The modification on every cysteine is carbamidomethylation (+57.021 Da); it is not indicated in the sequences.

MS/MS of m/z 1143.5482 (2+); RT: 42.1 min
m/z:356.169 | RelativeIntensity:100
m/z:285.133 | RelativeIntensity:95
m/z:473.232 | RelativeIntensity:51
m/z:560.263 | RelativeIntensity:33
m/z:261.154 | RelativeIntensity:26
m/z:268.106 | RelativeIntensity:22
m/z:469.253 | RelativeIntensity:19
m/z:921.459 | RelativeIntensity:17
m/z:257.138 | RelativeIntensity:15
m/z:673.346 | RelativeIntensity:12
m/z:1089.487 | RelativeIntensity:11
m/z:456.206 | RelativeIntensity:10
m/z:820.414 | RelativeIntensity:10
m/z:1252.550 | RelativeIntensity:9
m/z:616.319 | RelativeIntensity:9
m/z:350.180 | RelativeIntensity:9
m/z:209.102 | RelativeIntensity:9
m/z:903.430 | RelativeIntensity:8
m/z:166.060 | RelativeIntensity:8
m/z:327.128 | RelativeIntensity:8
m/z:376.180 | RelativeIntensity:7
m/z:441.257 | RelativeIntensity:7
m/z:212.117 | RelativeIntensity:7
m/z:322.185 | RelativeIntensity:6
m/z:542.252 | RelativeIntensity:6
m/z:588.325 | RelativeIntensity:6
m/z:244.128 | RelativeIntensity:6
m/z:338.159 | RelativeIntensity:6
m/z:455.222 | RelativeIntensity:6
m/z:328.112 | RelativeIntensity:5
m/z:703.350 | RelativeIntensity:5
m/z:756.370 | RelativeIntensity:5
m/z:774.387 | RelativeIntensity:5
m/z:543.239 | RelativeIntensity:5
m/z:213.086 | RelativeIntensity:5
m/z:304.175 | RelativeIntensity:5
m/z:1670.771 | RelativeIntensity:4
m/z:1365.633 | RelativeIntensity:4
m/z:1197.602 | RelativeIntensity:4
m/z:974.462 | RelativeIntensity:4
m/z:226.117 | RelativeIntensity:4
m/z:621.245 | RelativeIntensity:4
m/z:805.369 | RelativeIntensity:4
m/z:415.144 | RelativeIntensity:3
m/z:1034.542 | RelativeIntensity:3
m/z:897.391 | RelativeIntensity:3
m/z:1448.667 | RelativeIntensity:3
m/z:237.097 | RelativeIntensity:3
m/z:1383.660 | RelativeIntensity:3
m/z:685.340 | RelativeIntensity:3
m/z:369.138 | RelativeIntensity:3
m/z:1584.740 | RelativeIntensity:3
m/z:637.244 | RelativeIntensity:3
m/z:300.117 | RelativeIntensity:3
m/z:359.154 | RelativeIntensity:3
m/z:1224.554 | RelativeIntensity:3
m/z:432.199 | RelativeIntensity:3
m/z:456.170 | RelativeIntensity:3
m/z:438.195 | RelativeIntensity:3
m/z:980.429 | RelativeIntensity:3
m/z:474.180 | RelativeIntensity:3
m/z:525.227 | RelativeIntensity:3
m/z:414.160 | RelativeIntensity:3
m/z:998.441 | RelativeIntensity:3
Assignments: 209.102 is internal HA, 213.086 is internal PD, 244.128 is y2-NH3, 257.138 is a2, 261.154 is y2, 285.133 is b2, 300.117 is internal SPD, 322.185 is internal HAL, 327.128 is internal PDN, 338.159 is b3-H2O, 356.169 is b3, 359.154 is y3-NH3, 376.180 is y3, 414.160 is internal SPDN, 441.257 is a4, 455.222 is y4-H2O, 456.206 is y4-NH3, 469.253 is b4, 473.232 is y4, 542.252 is y5-H2O, 543.239 is y5-NH3, 560.263 is y5, 588.325 is a5, 616.319 is b5, 673.346 is y6, 685.340 is b6-H2O, 703.350 is b6, 756.370 is b7-H2O, 774.387 is b7, 820.414 is y7, 903.430 is b8, 921.459 is y8, 974.462 is b9, 1034.542 is y9, 1089.487 is b10, 1197.602 is y10, 1224.554 is a11, 1252.550 is b11, 1365.633 is b12, 1383.660 is y12, 1448.667 is b13-H2O, 1670.771 is y15
Suggested sequence: FHALFSAEADYITFLSPDNK [0.99]
Modified residues: none
Monoisotopic mass: 2285.1004 Da
Measured neutral mass: 2285.082 Da

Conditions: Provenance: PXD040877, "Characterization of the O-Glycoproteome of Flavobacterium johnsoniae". The sample was sourced from Flavobacterium johnsoniae UW101. Experimental condition: strain: UW101; material: soluble fraction; extract: SDS-PAGE gel bands, trypsin digest. Digestion of the proteins employed trypsin. Mass spectrometer used: Orbitrap Fusion Lumos.